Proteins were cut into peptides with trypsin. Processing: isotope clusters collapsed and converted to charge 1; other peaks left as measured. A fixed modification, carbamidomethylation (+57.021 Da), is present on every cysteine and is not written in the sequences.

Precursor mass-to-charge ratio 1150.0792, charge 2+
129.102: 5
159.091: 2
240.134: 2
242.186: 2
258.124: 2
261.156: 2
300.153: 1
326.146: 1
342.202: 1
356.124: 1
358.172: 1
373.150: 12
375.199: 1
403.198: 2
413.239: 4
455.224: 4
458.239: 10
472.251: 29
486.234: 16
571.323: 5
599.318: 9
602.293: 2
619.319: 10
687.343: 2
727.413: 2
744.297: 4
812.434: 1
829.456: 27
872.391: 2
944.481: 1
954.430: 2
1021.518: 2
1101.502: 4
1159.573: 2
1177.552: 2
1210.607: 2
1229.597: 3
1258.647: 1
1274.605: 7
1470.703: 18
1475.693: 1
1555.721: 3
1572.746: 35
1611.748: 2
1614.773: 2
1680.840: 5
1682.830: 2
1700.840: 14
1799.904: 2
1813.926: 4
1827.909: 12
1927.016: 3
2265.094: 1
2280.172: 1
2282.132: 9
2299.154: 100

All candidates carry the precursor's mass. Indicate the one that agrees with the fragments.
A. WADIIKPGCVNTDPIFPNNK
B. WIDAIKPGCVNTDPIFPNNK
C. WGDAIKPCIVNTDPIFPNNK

WADIIKPGCVNTDPIFPNNK (A). Matches among the b and y ions: 22 for A, 18 for B and 11 for C.

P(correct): 99%
Assigned peaks:
| m/z | ion |
|---|---|
| 129.102 | y1-H2O |
| 159.091 | Imm-W |
| 242.186 | int(IK) |
| 258.124 | b2 |
| 261.156 | y2 |
| 300.153 | int(ADI) |
| 326.146 | int(PNN) |
| 342.202 | int(DII) |
| 358.172 | y3-NH3 |
| 373.150 | b3 |
| 375.199 | y3 |
| 413.239 | int(ADII) |
| 455.224 | y4-NH3 |
| 458.239 | a4 |
| 472.251 | y4 |
| 486.234 | b4 |
| 571.323 | a5 |
| 599.318 | b5 |
| 602.293 | y5-NH3 |
| 619.319 | y5 |
| 727.413 | b6 |
| 812.434 | y7-NH3 |
| 829.456 | y7 |
| 944.481 | y8 |
| 1021.518 | y18++ |
| 1159.573 | y10 |
| 1258.647 | y11 |
| 1470.703 | b13 |
| 1475.693 | y13 |
| 1555.721 | y14-NH3 |
| 1572.746 | y14 |
| 1680.840 | b15 |
| 1682.830 | y15-H2O |
| 1700.840 | y15 |
| 1799.904 | a16 |
| 1813.926 | y16 |
| 1827.909 | b16 |
| 1927.016 | y17 |
| 2299.154 | p |